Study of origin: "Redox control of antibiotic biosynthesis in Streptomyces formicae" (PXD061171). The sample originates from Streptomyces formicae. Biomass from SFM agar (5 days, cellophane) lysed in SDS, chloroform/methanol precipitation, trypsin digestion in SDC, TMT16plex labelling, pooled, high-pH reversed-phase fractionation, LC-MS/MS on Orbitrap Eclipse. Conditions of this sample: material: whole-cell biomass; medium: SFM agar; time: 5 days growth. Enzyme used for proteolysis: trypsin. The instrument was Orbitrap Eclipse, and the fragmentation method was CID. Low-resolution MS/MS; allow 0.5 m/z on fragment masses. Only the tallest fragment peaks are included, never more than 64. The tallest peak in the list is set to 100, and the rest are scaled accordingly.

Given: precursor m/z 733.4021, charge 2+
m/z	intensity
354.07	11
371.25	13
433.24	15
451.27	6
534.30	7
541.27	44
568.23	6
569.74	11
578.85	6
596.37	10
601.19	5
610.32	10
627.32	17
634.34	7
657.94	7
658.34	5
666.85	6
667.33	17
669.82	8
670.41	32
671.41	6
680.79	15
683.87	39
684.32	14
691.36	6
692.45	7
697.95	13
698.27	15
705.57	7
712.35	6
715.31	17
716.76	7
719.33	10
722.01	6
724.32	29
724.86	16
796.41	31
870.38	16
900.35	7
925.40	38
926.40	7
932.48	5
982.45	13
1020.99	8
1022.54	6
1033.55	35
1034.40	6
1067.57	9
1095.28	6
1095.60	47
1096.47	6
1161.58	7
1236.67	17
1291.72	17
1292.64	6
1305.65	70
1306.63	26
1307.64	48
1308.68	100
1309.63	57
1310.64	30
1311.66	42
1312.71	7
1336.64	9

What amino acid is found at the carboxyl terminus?
Arginine, symbol R.

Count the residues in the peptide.
10 residues.

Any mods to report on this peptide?
Yes, namely a TMTpro tag on the N-terminus.

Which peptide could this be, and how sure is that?
(+304.21)-QYAEEGLPVR
Probability: 99%

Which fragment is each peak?
371.25 y3
541.27 y5
670.41 y6
870.38 y8
1033.55 y9
433.24 b1
596.37 b2
667.33 b3
796.41 b4
925.40 b5
982.45 b6
1095.60 b7
1291.72 b9
568.23 a2
1067.57 a7
724.32 precursor-18^2
671.41 y6+i
926.40 b5+i
1034.40 y9+i
1096.47 b7+i
1292.64 b9+i

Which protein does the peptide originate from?
RfbN protein (KY5_8107c, A0A291QNP5), residues 209 to 218.